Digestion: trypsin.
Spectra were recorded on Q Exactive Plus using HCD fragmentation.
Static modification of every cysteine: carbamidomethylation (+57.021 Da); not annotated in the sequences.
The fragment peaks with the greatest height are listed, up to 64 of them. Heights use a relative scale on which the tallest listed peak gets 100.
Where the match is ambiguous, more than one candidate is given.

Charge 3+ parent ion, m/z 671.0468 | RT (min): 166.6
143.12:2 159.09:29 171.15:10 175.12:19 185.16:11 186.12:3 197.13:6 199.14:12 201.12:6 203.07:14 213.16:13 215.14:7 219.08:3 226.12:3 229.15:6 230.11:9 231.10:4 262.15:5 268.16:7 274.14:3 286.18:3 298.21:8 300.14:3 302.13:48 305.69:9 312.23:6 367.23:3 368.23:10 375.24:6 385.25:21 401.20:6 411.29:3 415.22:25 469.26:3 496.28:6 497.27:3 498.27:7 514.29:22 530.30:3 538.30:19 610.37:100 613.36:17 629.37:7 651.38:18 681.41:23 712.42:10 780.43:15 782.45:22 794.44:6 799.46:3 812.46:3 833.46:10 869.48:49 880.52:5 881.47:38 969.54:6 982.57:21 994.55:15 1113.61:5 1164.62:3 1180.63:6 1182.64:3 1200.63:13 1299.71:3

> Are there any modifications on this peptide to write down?
No reportable modification.

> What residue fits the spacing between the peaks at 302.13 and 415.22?
The observed gap, 113.09, agrees with the residue mass of leucine or isoleucine (L/I), 113.08.

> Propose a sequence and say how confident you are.
SDVLVVVVSMLSTAPQPIR - firm

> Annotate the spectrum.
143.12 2 none
159.09 29 none
171.15 10 int(VV-28)
175.12 19 y1
185.16 11 int(VL-28)
186.12 3 none
197.13 6 none
199.14 12 int(VV)
201.12 6 int(LS)
203.07 14 b2
213.16 13 int(VL)
215.14 7 none
219.08 3 int(SM)
226.12 3 int(PQ)
229.15 6 none
230.11 9 none
231.10 4 none
262.15 5 none
268.16 7 int(VVS-18)
274.14 3 a3
286.18 3 int(VVS)
298.21 8 int(VVV)
300.14 3 none
302.13 48 b3
305.69 9 y5(2+)
312.23 6 int(VLV)
367.23 3 none
368.23 10 y3-17
375.24 6 none
385.25 21 y3
401.20 6 none
411.29 3 int(VLVV)
415.22 25 b4
469.26 3 none
496.28 6 b5-18
497.27 3 none
498.27 7 none
514.29 22 b5
530.30 3 none
538.30 19 none
610.37 100 y5
613.36 17 b6
629.37 7 none
651.38 18 none
681.41 23 y6
712.42 10 b7
780.43 15 none
782.45 22 y7
794.44 6 none
799.46 3 none
812.46 3 none
833.46 10 none
869.48 49 y8
880.52 5 b9-18
881.47 38 none
969.54 6 none
982.57 21 y9
994.55 15 none
1113.61 5 y10
1164.62 3 none
1180.63 6 none
1182.64 3 none
1200.63 13 y11
1299.71 3 y12